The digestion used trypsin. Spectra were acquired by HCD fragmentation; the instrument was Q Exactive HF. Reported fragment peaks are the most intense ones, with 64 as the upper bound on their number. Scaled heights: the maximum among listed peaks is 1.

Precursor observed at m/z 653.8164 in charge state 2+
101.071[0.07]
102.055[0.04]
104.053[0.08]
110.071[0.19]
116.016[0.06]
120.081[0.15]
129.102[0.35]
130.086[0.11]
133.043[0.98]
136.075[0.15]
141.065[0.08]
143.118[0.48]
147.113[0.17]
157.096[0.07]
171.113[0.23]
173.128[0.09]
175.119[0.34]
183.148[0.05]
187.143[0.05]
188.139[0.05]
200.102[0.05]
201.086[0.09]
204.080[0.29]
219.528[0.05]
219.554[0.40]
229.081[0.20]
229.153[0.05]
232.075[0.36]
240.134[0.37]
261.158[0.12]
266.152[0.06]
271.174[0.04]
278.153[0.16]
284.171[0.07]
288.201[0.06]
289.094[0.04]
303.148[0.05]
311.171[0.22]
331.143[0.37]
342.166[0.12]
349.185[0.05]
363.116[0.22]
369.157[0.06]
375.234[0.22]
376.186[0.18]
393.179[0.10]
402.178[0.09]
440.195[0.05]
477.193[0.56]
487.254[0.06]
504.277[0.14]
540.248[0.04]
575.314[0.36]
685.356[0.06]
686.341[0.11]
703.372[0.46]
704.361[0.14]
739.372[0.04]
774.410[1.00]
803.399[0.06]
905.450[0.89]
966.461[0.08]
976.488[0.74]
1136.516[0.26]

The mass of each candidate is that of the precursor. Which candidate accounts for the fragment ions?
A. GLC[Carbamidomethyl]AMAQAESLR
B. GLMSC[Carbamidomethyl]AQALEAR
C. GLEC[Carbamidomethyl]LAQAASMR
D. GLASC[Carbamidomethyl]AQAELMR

A
The counts of b and y ions that match are 13 for A, 3 for B, 3 for C and 3 for D.

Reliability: 0.99
Ion assignments: 175.119 y1; 288.201 y2; 375.234 y3; 504.277 y4; 575.314 y5; 703.372 y6; 774.410 y7; 905.450 y8; 976.488 y9; 1136.516 y10; 171.113 b2; 331.143 b3; 402.178 b4; 271.174 y2-NH3; 487.254 y4-NH3; 685.356 y6-H2O; 686.341 y6-NH3; 143.118 a2; 303.148 a3; 200.102 AQ internal; 201.086 AE internal; 204.080 C[Carbamidomethyl]A-CO internal; 232.075 C[Carbamidomethyl]A internal; 363.116 C[Carbamidomethyl]AM internal; 101.071 imm Q; 102.055 imm E; 104.053 imm M; 133.043 imm C(cam)